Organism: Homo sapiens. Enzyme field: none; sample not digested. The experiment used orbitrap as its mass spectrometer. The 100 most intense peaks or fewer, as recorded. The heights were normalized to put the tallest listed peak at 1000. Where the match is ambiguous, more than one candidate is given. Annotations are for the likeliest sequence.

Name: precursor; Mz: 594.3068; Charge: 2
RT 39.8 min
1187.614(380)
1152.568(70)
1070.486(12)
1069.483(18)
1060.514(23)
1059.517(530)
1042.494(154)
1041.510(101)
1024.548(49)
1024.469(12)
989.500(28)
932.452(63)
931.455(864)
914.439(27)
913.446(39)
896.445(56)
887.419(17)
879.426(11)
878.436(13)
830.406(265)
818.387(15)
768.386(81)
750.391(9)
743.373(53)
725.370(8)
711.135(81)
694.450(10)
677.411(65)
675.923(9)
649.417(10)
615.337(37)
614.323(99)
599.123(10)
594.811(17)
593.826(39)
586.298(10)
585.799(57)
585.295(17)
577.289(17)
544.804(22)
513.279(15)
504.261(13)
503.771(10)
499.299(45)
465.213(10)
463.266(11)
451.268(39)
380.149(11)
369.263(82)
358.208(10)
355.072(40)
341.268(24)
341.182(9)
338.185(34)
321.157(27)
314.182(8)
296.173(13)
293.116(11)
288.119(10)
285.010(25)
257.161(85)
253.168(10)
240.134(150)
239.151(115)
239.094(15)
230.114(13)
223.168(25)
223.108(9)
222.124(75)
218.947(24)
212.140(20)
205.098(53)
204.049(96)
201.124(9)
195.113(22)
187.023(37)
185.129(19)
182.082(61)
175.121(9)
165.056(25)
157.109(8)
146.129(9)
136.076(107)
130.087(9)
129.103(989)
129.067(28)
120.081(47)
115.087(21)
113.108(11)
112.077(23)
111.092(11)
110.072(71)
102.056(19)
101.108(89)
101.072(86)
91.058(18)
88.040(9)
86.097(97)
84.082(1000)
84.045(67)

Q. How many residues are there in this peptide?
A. 9 residues long.

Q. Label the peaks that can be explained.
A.
- immonium E-H2O, 84.05
- immonium K-NH3, 84.08
- immonium L/I, 86.10
- immonium Q, 101.07
- a1, 101.11
- immonium E, 102.06
- immonium Y, 136.08
- y1, 182.08
- internal-QT, 230.11
- b2-H2O, 239.15
- b2-NH3, 240.13
- b2, 257.16
- internal-EY, 293.12
- y2-NH3, 321.16
- y2, 338.19
- b3-NH3, 341.18
- b3, 358.21
- internal-SEY, 380.15
- y3, 451.27
- b8^2, 503.77
- parent-NH3^2, 585.80
- parent-NH3^2 13C, 586.30
- y5-H2O, 725.37
- y5, 743.37
- y6, 830.41
- y7-H2O, 913.45
- y7, 931.46
- y7 13C, 932.45
- b8-NH3, 989.50
- y8-H2O, 1041.51
- y8-NH3, 1042.49
- y8, 1059.52
- y8 13C, 1060.51
- parent, 1187.61

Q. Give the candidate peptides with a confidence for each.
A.
#1 KQTSEYLRY	0.99

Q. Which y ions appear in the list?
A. y1, y2, y3, y5, y6, y7 and y8.